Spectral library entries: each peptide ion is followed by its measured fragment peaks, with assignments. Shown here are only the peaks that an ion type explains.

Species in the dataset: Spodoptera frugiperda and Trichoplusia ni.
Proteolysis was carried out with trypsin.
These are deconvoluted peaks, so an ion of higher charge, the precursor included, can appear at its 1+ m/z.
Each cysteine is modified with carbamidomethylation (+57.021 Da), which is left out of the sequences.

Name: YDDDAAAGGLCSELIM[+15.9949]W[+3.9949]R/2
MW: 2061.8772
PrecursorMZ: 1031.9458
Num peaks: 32
136.076 93 Y immonium
175.119 39 y_1
251.103 9 a_2
258.110 17 internal DAA
279.098 20 b_2
302.098 26 internal DDA
346.088 21 internal DDD
348.165 10 y_2-NH3
365.192 14 y_2
373.136 19 internal DDAA
394.125 16 b_3
417.126 23 internal DDDA
448.232 14 y_3-CH4SO
509.151 15 b_4
512.230 13 y_3
561.316 11 y_4-CH4SO
580.191 6 b_5
625.313 7 y_4
674.404 11 y_5-CH4SO
738.394 9 y_5
890.474 17 y_7-CH4SO
954.476 11 y_7
1050.505 36 y_8-CH4SO
1114.497 8 y_8
1163.585 12 y_9-CH4SO
1220.609 32 y_10-CH4SO
1277.630 100 y_11-CH4SO
1284.610 10 y_10
1341.635 33 y_11
1348.665 71 y_12-CH4SO
1412.667 23 y_12
1483.707 14 y_13
Confidence in the match: high

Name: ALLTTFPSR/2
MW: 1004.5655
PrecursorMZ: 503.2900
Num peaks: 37
112.087 2 R-NH3 immonium
120.081 7 F immonium
157.097 2 internal PS-CO
157.133 100 a_2
158.092 2 y_1-NH3
175.119 17 y_1
185.093 7 internal PS
185.128 69 b_2
187.144 11 internal LT-CO
197.128 5 internal LT-H2O
199.180 4 internal LL-CO
203.102 2 internal TT
215.139 12 internal LT
221.128 3 internal TF-CO
227.175 2 internal LL
231.112 2 internal TF-H2O
245.124 4 y_2-NH3
249.122 1 internal TF
262.150 2 y_2
298.212 6 b_3
310.211 2 internal LLT-H2O
328.222 1 internal LLT
332.160 3 internal FPS
341.190 1 y_3-H2O
342.176 35 y_3-NH3
359.203 36 y_3
381.249 2 b_4-H2O
399.262 2 b_4
489.245 6 y_4-NH3
506.271 31 y_4
589.308 1 y_5-H2O
607.318 59 y_5
690.353 7 y_6-H2O
708.365 92 y_6
803.438 18 y_7-H2O
821.449 58 y_7
916.525 2 y_8-H2O
Confidence in the match: very high